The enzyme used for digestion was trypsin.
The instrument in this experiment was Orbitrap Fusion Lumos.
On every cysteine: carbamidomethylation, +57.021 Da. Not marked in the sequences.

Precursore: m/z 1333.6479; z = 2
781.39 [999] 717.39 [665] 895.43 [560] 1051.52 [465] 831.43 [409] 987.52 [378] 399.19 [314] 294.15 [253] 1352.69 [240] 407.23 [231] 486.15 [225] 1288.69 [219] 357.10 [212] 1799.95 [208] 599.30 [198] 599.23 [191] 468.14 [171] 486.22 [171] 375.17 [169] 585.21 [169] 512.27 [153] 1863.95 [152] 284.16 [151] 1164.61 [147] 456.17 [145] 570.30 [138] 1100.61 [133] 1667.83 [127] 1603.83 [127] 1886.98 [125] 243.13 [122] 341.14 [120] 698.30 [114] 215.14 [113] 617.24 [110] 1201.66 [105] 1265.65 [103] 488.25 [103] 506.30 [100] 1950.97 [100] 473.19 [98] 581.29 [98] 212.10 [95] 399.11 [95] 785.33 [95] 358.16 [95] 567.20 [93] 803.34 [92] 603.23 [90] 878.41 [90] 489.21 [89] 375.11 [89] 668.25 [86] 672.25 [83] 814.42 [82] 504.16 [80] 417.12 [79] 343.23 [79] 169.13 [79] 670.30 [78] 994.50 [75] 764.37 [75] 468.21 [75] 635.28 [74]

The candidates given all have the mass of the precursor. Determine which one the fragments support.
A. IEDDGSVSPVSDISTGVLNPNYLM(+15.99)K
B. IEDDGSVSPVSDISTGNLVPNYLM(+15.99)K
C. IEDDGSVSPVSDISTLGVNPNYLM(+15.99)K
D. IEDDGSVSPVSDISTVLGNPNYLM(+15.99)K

Chosen: C (IEDDGSVSPVSDISTLGVNPNYLM(+15.99)K). b and y ions matched: 16 for A, 15 for B, 18 for C and 16 for D.

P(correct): 99%
Peak annotations:
y2 294.15
y3 407.23
y4 570.30
y6 781.39
y7 895.43
y8 994.50
y9 1051.52
y10 1164.61
y11 1265.65
y12 1352.69
y15 1667.83
y17 1863.95
y18 1950.97
b2 243.13
b3 358.16
b4 473.19
b6 617.24
b8 803.34
y3-CH4SO 343.23
y4-CH4SO 506.30
y6-CH4SO 717.39
y6-NH3 764.37
y7-CH4SO 831.43
y7-NH3 878.41
y9-CH4SO 987.52
y10-CH4SO 1100.61
y11-CH4SO 1201.66
y12-CH4SO 1288.69
y15-CH4SO 1603.83
y17-CH4SO 1799.95
y18-CH4SO 1886.98
b6-H2O 599.23
b7-H2O 698.30
b8-H2O 785.33
a2 215.14
int NP 212.10
int VSP 284.16
int DDGS 375.11
int PNY 375.17
int PVSD 399.19
int EDDG 417.12
int PNYL 488.25
int NPNY 489.21
int PVSDI 512.27
int PVSDIS 599.30
int PNYLM(+15.99) 635.28